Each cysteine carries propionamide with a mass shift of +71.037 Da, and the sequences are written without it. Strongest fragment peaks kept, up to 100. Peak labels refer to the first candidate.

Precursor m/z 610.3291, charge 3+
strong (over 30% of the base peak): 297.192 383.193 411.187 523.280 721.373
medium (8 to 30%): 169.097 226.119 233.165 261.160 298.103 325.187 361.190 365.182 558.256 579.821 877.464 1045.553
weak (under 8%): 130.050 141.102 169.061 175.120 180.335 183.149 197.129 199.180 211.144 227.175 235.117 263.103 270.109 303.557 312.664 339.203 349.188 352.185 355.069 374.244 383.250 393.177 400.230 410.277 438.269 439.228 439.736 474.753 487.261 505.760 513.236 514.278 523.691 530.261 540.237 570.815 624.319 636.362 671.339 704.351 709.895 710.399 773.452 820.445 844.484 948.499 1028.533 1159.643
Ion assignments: 141.102 (int PA-CO) | 169.061 (b2) | 169.097 (int PA) | 175.120 (y1) | 183.149 (int LP-CO) | 197.129 (int VP) | 199.180 (int LL-CO) | 211.144 (int LP) | 226.119 (int PQ) | 227.175 (int LL) | 233.165 (int IF-CO) | 235.117 (int PH) | 261.160 (int IF) | 270.109 (a3) | 298.103 (b3) | 312.664 (y5²⁺) | 325.187 (int PAGV) | 339.203 (int LPAG) | 352.185 (y6-H2O²⁺) | 361.190 (y6²⁺) | 374.244 (int IFL) | 383.193 (a4) | 393.177 (b4-H2O) | 400.230 (y3) | 411.187 (b4) | 474.753 (y9²⁺) | 487.261 (y4) | 514.278 (y10-H2O²⁺) | 523.280 (y10²⁺) | 530.261 (a5) | 558.256 (b5) | 570.815 (y11-H2O²⁺) | 579.821 (y11²⁺) | 624.319 (y5) | 636.362 (y12²⁺) | 671.339 (b6) | 704.351 (y6-NH3) | 709.895 (y13²⁺) | 710.399 (y13²⁺ iso1) | 721.373 (y6) | 820.445 (y7) | 877.464 (y8) | 948.499 (y9) | 1028.533 (y10-NH3) | 1045.553 (y10)
Peptide: (pyro)-QGEIFLLPAGVPHSPQR
Estimated confidence: 0.99
Modifications: cyclisation to pyroglutamate on the N-terminus | Elemental formula: C84H129N23O23 | Mass error: +1.3 ppm | Explained intensity: 87% | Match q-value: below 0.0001 | Protein: 3-hydroxyanthranilate 3,4-dioxygenase (HAAO, Q0VCA8) | Residues: 79-95 | Taxon: Bos taurus

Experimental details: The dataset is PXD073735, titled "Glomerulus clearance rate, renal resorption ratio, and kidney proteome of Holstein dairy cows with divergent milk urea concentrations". Organism: Bos taurus. The sample: strain: German Holstein; material: kidney cortex and medulla; medium: total mixed ration, 15% crude protein. Proteins were cut into peptides with trypsin. Spectra from Q Exactive HF.